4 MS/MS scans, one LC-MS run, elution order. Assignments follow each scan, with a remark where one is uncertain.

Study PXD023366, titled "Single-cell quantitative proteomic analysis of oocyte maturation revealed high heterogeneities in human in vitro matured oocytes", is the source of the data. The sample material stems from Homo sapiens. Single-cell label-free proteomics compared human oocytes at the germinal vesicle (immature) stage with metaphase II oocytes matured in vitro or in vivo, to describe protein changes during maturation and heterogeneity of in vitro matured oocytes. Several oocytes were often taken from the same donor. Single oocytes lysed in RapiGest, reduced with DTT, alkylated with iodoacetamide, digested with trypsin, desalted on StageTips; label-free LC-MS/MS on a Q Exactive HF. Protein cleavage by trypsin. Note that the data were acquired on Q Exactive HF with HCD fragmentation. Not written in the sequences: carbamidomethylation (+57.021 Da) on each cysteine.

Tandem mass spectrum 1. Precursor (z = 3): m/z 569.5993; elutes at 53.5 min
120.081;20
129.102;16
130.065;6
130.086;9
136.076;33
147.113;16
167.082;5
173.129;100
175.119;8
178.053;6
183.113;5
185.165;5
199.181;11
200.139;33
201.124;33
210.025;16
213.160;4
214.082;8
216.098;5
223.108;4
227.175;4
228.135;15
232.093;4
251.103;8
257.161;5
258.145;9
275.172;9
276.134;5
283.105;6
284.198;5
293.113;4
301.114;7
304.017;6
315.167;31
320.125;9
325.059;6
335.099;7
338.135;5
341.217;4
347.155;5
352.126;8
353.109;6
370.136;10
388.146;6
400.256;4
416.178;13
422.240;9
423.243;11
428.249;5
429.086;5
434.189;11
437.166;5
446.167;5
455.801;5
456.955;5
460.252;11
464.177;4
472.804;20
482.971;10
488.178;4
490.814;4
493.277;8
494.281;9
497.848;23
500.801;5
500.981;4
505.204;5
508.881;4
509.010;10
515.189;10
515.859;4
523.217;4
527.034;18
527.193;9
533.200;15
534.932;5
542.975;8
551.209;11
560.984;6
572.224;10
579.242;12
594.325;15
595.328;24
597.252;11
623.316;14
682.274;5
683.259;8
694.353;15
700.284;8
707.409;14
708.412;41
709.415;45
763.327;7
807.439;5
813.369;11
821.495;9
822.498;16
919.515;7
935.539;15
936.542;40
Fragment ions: -
Putative peptide: unknown

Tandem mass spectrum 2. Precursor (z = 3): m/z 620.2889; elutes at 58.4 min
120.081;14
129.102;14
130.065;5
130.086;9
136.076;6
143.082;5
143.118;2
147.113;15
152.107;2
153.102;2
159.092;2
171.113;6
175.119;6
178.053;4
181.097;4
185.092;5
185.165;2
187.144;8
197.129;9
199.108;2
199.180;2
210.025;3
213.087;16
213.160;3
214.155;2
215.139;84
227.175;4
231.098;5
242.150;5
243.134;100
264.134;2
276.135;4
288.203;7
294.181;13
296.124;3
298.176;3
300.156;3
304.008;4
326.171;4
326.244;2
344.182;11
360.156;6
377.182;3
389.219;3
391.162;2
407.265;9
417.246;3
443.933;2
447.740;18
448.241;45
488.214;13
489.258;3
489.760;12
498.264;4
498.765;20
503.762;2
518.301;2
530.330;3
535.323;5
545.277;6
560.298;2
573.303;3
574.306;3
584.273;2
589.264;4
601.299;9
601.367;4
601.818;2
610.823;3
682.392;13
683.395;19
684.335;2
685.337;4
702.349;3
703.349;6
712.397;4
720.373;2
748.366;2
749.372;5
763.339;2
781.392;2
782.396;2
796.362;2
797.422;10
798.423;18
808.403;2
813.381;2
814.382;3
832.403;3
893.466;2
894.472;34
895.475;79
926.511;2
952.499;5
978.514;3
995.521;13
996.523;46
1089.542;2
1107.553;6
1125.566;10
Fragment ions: -
Putative peptide: not identified

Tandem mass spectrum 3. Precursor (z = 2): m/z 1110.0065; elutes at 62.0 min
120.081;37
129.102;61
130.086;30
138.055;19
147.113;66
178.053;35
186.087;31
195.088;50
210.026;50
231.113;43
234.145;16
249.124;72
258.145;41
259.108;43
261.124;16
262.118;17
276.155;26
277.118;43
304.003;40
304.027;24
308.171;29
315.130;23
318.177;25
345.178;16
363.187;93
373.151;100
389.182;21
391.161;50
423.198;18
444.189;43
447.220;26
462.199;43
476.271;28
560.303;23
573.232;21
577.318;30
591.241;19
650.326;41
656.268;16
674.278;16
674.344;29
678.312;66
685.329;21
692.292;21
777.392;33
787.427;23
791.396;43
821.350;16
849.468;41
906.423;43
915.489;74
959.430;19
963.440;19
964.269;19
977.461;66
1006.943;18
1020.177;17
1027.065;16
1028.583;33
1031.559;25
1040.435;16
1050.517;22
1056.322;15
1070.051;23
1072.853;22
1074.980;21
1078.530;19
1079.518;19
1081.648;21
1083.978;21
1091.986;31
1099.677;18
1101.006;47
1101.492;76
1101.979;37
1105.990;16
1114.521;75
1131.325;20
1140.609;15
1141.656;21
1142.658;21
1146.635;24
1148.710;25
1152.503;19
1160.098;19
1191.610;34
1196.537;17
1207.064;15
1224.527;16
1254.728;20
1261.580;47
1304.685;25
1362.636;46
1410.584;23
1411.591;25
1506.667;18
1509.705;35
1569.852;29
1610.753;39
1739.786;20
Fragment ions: -
Putative peptide: not identified

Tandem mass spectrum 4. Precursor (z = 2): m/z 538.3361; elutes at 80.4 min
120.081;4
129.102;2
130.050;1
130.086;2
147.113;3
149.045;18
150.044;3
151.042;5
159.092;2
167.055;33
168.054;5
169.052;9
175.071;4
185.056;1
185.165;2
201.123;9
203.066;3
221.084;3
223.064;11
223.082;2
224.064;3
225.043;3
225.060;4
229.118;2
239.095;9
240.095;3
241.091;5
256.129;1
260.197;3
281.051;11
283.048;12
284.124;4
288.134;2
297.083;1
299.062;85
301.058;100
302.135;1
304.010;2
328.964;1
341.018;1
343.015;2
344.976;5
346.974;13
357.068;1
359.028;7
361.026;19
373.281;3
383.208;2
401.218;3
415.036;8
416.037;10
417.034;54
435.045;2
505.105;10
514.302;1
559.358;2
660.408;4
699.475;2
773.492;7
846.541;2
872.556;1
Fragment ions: -
Putative peptide: none found
Several fragments fit a peptide of similar m/z: DSVLTWLLK, 2+, precursor 537.81. Ions: y(1) 147.113, b(2) 203.066, y(2) 260.197, b(3) 302.135, y(3) 373.281, y(4) 559.358, y(5) 660.408, y(6) 773.492, y(7) 872.556